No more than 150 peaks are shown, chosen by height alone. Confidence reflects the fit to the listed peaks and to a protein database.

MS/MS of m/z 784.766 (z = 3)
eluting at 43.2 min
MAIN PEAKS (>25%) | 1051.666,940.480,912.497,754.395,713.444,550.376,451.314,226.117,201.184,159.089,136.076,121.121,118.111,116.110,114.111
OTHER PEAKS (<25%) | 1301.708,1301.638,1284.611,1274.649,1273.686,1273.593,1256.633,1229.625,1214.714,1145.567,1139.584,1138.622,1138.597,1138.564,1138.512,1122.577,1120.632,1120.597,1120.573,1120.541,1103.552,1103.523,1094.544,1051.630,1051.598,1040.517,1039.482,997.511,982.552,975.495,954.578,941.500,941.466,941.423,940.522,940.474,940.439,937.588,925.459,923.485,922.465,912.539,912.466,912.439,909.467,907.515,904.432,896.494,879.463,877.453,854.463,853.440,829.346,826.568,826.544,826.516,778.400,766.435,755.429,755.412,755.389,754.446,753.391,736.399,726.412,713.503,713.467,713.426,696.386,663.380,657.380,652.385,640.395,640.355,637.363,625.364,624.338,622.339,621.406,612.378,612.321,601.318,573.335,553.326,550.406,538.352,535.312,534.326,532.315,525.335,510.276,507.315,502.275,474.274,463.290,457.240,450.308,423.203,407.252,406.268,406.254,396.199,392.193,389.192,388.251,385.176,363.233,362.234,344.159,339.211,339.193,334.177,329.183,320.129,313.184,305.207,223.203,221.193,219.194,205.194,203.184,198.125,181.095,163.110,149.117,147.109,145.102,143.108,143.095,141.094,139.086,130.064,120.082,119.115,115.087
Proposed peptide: (itraq8)-TFSNWPTYPQLYVK(itraq8) 0.99
Mods: an iTRAQ 8-plex tag on the N-terminus and an iTRAQ 8-plex tag on K14; Cleavages seen: 12 of 13; Taxon: Felis catus; Observed mass: 2351.276 Da; Order not shown by the fragments: P6-T7
Peak annotations: 754.395 = b4, 451.314 = y1, 940.480 = b5, 136.076 = imm(Y), 121.121 = reporter ion, 550.376 = y2, 114.111 = reporter ion, 159.089 = imm(W), 116.110 = reporter ion, 713.444 = y3, 118.111 = reporter ion, 553.326 = b2, 736.399 = b4-18, 640.355 = b3, 305.207 = whole tag, 1051.630 = y6, 622.339 = b3-18, 1138.597 = b7, 406.254 = b1, 1214.714 = y7, 525.335 = a2, 826.544 = y4, 535.312 = b2-18, 1301.638 = b8, 119.115 = reporter ion, 1284.611 = b8-17, 1120.573 = b7-18, 922.465 = b5-18, 954.578 = y5

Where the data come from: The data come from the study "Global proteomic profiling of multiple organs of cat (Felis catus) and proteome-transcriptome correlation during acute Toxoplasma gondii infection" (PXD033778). Sample: Felis catus. The sample: time: 7 days post-infection. Cleaved with trypsin. The spectra were recorded on TripleTOF 5600.